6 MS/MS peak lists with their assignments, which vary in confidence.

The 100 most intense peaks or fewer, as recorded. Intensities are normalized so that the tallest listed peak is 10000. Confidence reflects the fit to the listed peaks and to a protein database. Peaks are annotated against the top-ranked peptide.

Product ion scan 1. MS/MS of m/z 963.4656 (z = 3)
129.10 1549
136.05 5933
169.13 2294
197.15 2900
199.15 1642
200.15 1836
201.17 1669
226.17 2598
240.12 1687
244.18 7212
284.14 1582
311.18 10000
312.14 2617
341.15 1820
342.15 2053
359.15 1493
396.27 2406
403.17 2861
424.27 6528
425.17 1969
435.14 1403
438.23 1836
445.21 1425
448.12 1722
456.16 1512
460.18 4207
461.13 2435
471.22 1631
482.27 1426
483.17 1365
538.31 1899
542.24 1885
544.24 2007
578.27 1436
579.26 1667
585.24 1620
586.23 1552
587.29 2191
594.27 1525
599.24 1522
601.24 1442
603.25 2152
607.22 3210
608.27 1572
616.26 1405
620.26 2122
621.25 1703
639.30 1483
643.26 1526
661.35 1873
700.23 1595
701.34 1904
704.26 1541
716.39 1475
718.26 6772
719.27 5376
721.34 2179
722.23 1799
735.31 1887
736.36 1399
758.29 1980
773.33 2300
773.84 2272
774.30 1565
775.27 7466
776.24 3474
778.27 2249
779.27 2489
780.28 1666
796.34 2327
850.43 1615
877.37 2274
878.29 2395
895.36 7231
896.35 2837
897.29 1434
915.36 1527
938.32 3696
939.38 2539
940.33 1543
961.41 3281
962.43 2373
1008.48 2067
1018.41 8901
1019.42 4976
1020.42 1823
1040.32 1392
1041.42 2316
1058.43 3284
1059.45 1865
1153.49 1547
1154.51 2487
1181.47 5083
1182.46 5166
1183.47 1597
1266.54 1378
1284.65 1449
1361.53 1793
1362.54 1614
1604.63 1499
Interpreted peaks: 244.18 y2 +PK | 359.15 y3 +D | 620.26 y5 +NF | 735.31 y6 +D | 961.41 y8 +PE | 1018.41 y9 +G | 1181.47 y10 +Y | 1604.63 y14 | 796.34 b7 | 895.36 b8 +V | 1058.43 b9 +Y | 1284.65 b11 +LL | 226.17 y2-18 | 341.15 y3-18 | 342.15 y3-17 | 603.25 y5-17 | 718.26 y6-17 | 240.12 b2-17 | 403.17 b3-17 | 460.18 b4-17 | 607.22 b5-17 | 778.27 b7-18 | 779.27 b7-17 | 877.37 b8-18 | 1041.42 b9-17 | 1153.49 b10-18 | 1154.51 b10-17 | 1266.54 b11-18 | 129.10 y1-18 or b2(2+) | 136.05 imm Y | 608.27 b5-17 isotope | 896.35 b8 isotope | 962.43 y8 isotope | 1019.42 y9 isotope | 1059.45 b9 isotope
Peptide call: QQYGFN(deam)GVYLLPVNLYGPEDNFDPK
Estimated confidence: moderate
Other candidates: QQ(deam)YGFNGVYLLPVNLYGPEDNFDPK (very low)
Source protein: GDP-L-fucose synthase (fcl, Q118X7)
Protein positions: 157-181
Precursor neutral mass: 2887.375 Da

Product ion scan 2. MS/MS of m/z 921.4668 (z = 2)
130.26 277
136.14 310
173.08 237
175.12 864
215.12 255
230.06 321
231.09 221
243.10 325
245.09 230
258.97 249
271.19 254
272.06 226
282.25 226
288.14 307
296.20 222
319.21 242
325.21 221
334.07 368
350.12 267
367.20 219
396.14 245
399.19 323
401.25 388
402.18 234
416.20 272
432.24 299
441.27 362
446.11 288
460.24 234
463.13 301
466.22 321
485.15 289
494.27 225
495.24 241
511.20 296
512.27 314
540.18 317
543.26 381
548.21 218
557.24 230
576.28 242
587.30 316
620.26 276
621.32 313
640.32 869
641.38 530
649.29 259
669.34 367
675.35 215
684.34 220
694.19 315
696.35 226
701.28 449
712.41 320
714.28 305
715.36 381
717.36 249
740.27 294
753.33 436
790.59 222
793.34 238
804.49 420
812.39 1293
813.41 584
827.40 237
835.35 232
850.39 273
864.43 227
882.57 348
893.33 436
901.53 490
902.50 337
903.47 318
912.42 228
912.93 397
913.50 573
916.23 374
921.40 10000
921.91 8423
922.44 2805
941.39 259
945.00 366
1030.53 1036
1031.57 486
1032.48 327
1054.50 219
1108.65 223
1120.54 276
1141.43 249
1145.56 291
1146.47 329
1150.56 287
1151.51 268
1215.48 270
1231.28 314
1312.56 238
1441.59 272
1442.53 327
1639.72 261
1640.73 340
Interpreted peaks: 175.12 y1 +R | 288.14 y2 +L | 401.25 y3 +I | 701.28 y6 +GNE | 901.53 y8 +IS | 1030.53 y9 +E | 893.33 y15(2+) | 334.07 b3 +GYI | 463.13 b4 +E | 576.28 b5 +L | 675.35 b6 +V | 812.39 b7 +D(na) | 941.39 b8 +E | 1054.50 b9 +I | 1141.43 b10 +S | 1312.56 b12 +GN | 1441.59 b13 +E | 271.19 y2-17 | 512.27 y4-18 | 684.34 y6-17 | 1150.56 y10-17 | 548.21 a5 | 912.93 parent-18(2+) | 136.14 imm Y | 813.41 b7 isotope | 902.50 y8 isotope | 1031.57 y9 isotope
Peptide call: GYIELVDEISGNEILR with a sodium ion in place of a proton (+21.982 Da) (unlocalised)
Estimated confidence: high
Precursor neutral mass: 1840.919 Da

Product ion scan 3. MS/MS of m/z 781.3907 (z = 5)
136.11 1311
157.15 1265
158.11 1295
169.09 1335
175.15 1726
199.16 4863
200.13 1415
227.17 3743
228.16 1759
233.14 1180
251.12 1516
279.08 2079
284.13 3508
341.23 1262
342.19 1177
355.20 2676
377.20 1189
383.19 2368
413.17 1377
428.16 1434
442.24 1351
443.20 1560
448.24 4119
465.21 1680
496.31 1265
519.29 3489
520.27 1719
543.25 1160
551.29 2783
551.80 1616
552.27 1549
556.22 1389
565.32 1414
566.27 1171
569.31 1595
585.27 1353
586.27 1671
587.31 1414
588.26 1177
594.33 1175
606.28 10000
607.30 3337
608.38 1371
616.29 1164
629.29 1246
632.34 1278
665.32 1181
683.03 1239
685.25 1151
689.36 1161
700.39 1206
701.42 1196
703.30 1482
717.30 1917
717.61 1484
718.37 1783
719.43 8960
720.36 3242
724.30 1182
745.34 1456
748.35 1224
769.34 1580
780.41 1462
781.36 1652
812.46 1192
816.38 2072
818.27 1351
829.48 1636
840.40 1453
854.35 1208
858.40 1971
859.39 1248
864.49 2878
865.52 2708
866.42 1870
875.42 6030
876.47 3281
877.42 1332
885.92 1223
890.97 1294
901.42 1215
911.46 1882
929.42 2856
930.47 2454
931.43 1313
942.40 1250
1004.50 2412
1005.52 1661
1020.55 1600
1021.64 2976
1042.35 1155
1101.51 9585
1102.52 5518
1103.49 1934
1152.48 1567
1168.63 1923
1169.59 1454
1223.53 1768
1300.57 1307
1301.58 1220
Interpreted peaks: 175.15 y1 +R | 377.20 y3 +AM | 448.24 y4 +A | 519.29 y5 +A | 606.28 y6 +S | 719.43 y7 +I | 875.42 y9 +GV | 1004.50 y10 +E | 1101.51 y11 +P | 551.29 y11(2+) | 1300.57 y14 +GAA | 227.17 b2 +LI | 700.39 b7 | 858.40 b9 +SA | 929.42 b10 +A | 158.11 y1-17 | 769.34 b8-18 | 840.40 b9-18 | 911.46 b10-18 | 199.16 a2 | 901.42 a10 or y19(2+) | 607.30 y6 isotope | 720.36 y7 isotope | 859.39 b9 isotope | 876.47 y9 isotope | 1005.52 y10 isotope | 1102.52 y11 isotope
Peptide call: LISDGDVSAAISC(cam)AFAGTNIHALM(ox)GIGAAPEGVISAAAMR via the M+1 peak
Estimated confidence: high
Molecular formula: C166H273N47O55S3
Matched intensity: 45%
Source protein: D-fructose 1,6-bisphosphatase class 2/sedoheptulose 1,7-bisphosphatase (Tery_0948, Q117I5)
Protein positions: 195-234
Precursor neutral mass: 3901.917 Da (M+1 peak)
Stretches of unproven order: S3-V7, S8-A9, I11-I26, G27-A29, G32-V33, A38-M39

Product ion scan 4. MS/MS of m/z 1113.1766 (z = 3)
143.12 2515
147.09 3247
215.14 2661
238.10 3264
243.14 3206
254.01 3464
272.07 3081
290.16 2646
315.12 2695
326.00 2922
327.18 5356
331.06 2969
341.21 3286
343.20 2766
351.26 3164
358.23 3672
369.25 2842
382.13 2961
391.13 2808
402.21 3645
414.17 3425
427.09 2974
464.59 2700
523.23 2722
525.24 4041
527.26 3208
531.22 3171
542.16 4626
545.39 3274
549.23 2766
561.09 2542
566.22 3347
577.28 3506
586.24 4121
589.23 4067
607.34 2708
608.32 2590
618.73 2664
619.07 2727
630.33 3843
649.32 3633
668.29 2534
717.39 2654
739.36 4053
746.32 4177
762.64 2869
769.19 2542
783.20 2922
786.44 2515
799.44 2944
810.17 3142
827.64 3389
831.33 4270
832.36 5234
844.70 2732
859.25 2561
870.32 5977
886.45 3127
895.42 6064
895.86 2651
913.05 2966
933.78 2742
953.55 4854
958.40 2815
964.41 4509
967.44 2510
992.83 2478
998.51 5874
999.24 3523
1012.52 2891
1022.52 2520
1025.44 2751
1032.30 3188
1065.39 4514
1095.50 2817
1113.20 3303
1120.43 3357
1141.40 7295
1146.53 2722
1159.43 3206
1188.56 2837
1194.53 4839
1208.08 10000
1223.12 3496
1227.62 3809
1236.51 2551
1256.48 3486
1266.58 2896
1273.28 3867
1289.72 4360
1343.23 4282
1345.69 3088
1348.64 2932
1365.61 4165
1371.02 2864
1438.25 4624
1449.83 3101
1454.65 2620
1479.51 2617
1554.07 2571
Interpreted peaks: 147.09 y1 +K | 799.44 y13(2+) | 1025.44 y16(2+) +YC(cam)Q | 1146.53 y18(2+) +DK | 1256.48 y20(2+) +GY | 1554.07 y25(2+) | 1159.43 b10 | 870.32 b14(2+) | 243.14 y2-18
Peptide call: DLGLDFYGYDKYC(cam)QNIFYQGWEGEINK via the M+2 peak
Estimated confidence: very low
Precursor neutral mass: 3336.508 Da (M+2 peak)

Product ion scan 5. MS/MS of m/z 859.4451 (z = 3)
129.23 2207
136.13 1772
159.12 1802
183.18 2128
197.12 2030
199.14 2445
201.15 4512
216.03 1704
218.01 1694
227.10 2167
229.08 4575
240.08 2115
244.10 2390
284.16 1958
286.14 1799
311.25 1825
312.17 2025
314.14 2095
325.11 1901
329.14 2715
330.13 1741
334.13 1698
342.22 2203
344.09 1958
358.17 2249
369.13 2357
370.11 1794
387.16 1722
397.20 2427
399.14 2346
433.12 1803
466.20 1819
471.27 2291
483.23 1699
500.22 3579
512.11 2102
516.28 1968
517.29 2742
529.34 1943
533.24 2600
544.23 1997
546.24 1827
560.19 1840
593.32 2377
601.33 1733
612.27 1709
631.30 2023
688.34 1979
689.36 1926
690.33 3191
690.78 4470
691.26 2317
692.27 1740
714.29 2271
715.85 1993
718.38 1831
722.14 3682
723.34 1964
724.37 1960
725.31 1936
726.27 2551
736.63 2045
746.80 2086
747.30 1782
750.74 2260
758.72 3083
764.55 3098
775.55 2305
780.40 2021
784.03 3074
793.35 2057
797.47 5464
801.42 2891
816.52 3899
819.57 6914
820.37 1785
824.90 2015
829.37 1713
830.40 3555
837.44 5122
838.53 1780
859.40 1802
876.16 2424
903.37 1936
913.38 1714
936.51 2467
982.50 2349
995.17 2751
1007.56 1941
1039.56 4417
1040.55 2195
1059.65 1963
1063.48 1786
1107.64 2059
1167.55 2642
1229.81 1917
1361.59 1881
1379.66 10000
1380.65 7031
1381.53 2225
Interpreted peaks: 529.34 y4 | 837.44 y7 +NGH | 936.51 y8 +V | 1007.56 y9 +A | 1167.55 y10 +C(cam) | 1379.66 y12 +PD | 690.78 y12(2+) | 746.80 y13(2+) +I | 797.47 y14(2+) +T | 229.08 b2 +DL | 342.22 b3 +L | 471.27 b4 +E | 286.14 y2-17 | 201.15 a2 | 314.14 a3 | 838.53 y7 isotope | 1380.65 y12 isotope
Peptide call: DLLEN(deam)GILNTIPDC(cam)AVNGHLIQR
Estimated confidence: low
Other candidates: DLLENGILN(deam)TIPDC(cam)AVNGHLIQR (very low)
Precursor neutral mass: 2575.313 Da

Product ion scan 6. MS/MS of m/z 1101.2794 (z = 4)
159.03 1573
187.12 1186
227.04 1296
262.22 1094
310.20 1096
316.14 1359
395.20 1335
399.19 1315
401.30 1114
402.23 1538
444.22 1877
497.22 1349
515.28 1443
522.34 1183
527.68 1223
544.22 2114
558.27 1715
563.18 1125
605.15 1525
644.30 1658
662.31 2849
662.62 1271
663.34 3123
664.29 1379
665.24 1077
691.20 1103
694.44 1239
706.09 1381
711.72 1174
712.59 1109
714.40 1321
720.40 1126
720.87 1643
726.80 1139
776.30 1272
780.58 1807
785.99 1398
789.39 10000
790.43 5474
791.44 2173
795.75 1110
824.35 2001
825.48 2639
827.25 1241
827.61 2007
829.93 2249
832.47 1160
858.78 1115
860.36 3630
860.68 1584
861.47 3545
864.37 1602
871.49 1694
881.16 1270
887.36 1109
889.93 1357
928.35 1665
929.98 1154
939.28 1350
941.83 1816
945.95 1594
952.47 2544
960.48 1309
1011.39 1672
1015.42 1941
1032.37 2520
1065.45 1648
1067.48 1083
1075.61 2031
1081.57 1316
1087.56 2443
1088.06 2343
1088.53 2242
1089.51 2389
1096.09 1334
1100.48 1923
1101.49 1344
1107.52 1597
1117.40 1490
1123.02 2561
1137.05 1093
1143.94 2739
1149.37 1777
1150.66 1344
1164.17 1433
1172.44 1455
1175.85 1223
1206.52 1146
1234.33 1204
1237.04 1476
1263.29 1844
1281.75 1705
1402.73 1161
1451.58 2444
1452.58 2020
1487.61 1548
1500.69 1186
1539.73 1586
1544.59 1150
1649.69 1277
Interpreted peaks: 563.18 y5 | 789.39 y7 +PE | 860.36 y8 +A | 1402.73 y12 | 402.23 b4 | 515.28 b5 +L | 887.36 b8 +N(deam)KE | 1117.40 b10 +ET | 1500.69 b28(2+) | 497.22 b5-18 | 444.22 b8(2+) or y4-18 | 159.03 imm W | 790.43 y7 isotope
Peptide call: TTAQLN(deam)KEETTETEAKPAVEVQAEGEDVWQEVAPETSEVK
Estimated confidence: low
Other candidates: TTAQLNKEETTETEAKPAVEVQ(deam)AEGEDVWQEVAPETSEVK (very low)
Precursor neutral mass: 4401.088 Da

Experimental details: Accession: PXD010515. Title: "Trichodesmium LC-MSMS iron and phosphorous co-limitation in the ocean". Sample source (organism): Trichodesmium erythraeum IMS101. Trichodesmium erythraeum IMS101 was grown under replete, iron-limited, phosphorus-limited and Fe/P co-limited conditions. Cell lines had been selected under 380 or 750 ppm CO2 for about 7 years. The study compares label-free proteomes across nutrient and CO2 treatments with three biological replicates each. Conditions of this sample: strain: IMS101. Protease: trypsin. The peptides were measured on Orbitrap Fusion. Fragment m/z values are accurate only to about 0.5.